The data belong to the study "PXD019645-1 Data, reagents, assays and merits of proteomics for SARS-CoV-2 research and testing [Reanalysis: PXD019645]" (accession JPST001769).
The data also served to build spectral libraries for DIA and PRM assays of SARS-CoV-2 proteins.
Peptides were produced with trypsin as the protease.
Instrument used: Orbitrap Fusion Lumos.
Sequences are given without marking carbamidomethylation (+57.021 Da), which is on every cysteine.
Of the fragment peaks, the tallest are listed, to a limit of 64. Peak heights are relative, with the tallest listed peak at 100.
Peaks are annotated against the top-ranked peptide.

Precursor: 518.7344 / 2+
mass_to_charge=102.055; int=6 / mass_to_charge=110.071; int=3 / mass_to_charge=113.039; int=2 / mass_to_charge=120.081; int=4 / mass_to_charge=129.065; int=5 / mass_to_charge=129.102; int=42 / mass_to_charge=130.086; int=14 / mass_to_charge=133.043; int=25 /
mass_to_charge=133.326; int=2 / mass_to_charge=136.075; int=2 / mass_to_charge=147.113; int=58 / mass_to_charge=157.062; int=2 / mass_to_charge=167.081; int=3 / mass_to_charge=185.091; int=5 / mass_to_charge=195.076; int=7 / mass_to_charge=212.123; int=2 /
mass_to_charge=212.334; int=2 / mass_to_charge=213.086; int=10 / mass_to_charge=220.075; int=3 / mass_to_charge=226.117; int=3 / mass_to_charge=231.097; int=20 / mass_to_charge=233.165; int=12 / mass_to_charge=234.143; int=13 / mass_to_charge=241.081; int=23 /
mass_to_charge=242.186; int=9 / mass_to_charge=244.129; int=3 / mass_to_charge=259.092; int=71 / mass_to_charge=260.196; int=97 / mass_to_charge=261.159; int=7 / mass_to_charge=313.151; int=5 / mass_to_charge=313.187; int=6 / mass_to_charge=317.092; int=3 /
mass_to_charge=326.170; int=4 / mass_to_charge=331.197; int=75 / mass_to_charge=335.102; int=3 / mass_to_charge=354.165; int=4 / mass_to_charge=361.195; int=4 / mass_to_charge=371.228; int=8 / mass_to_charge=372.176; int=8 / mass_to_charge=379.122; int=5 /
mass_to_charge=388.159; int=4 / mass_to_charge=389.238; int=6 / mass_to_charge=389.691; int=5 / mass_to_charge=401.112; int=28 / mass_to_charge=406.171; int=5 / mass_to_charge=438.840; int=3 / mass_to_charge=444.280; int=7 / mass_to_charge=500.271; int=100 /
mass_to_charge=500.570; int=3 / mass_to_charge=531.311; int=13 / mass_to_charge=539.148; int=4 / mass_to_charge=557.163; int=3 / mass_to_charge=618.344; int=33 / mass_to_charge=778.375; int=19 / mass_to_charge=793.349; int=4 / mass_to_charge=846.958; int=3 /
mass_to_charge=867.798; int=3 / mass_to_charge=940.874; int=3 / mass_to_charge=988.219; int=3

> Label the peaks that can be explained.
147.113 y_1 +K | 234.143 y_2 +S | 331.197 y_3 +P | 444.280 y_4 +L | 531.311 y_5 +S | 618.344 y_6 +S | 778.375 y_7 +C | 389.691 y_7²⁺ | 259.092 b_2 +EE | 129.102 y_1-H2O | 130.086 y_1-NH3 | 313.187 y_3-H2O | 241.081 b_2-H2O | 401.112 b_3-H2O | 102.055 a_1 | 231.097 a_2 | 167.081 int. PS-H2O | 185.091 int. PS | 317.092 int. CSS-H2O | 335.102 int. CSS | 133.043 C(cam) immonium

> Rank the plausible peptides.
- EECSSLPSK [firm]